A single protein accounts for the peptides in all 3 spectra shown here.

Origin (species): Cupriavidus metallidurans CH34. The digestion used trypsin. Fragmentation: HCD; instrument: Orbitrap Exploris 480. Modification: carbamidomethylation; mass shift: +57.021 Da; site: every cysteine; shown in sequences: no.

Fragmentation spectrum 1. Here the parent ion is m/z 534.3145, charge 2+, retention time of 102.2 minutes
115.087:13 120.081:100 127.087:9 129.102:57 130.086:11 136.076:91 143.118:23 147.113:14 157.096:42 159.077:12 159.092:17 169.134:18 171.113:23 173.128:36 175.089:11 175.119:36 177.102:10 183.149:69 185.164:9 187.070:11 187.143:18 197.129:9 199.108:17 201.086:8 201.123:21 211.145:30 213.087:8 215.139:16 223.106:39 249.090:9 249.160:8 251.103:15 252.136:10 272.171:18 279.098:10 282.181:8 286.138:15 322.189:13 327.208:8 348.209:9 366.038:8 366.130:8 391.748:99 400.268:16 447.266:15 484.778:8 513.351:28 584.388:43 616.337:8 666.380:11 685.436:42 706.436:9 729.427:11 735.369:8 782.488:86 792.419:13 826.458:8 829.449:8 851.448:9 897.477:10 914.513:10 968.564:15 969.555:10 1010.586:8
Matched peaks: 175.119 = y1 +R; 272.171 = y2 +P; 400.268 = y3 +K; 513.351 = y4 +L; 584.388 = y5 +A; 685.436 = y6 +T; 782.488 = y7 +P; 391.748 = y7++; 968.564 = y9 +GE; 484.778 = y9++; 157.096 = b2 +VG; 286.138 = b3 +E; 447.266 = b9++; 129.102 = a2
Candidate: VGEPTALKPR
Est. probability: 0.99
Alternatives: n/a

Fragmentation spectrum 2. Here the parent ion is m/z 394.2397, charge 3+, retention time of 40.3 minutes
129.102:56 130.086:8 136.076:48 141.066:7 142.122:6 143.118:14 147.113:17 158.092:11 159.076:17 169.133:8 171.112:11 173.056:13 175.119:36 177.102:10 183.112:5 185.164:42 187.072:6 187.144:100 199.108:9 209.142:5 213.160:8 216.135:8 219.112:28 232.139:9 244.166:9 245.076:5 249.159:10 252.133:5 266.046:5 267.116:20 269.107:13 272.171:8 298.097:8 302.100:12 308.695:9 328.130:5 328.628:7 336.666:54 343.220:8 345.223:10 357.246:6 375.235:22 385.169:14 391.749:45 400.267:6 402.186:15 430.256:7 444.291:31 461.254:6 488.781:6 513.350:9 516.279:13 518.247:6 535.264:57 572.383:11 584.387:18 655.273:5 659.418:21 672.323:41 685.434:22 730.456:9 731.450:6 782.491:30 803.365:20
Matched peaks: 175.119 = y1 +R; 272.171 = y2 +P; 400.267 = y3 +K; 513.350 = y4 +L; 584.387 = y5 +A; 685.434 = y6 +T; 343.220 = y6++; 782.491 = y7 +P; 391.749 = y7++; 213.160 = b2 +LV; 158.092 = y1-NH3; 185.164 = a2; 385.169 = internal GEPT
Candidate: LVGEPTALKPR
Est. probability: 0.99
Alternatives: n/a

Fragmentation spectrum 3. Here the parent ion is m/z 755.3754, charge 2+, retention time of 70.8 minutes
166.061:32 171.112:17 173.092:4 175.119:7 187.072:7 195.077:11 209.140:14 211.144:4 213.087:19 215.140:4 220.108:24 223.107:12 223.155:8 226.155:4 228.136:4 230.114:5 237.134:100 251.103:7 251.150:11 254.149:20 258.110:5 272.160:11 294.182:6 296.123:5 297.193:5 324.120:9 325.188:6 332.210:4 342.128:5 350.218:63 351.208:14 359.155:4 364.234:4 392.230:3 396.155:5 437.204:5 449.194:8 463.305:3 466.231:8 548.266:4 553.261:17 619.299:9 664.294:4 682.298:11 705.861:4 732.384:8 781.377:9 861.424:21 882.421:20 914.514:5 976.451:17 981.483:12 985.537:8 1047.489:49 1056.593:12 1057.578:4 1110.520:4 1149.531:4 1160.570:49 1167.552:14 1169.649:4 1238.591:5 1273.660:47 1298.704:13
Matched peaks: 294.182 = y2 +FK; 351.208 = y3 +G; 466.231 = y4 +N[+0.9840]; 553.261 = y5 +S; 682.298 = y6 +E; 781.377 = y7 +V; 882.421 = y8 +T; 981.483 = y9 +V; 1110.520 = y10 +E; 1167.552 = y11 +G; 1238.591 = y12 +A; 171.112 = b2 +GL; 272.160 = b3 +T; 449.194 = y4-NH3; 664.294 = y6-H2O; 1149.531 = y11-H2O; 254.149 = b3-H2O; 325.188 = b4-H2O; 230.114 = internal TAG; 258.110 = internal AGE; 359.155 = internal TAGE
Candidate: GLTAGEVTVESN[+0.9840]GFK
Est. probability: 0.99
Alternatives: n/a

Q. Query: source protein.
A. Carboxymethylenebutenolidase (Dienelactone hydrolase) (Rmet_2622, Q1LK27).

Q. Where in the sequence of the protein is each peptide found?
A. GLTAGEVTVESNGFK (47-61), LVGEPTALKPR (192-202), VGEPTALKPR (193-202).

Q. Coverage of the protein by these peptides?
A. The coverage comes to 26 of 291 residues, or 9%.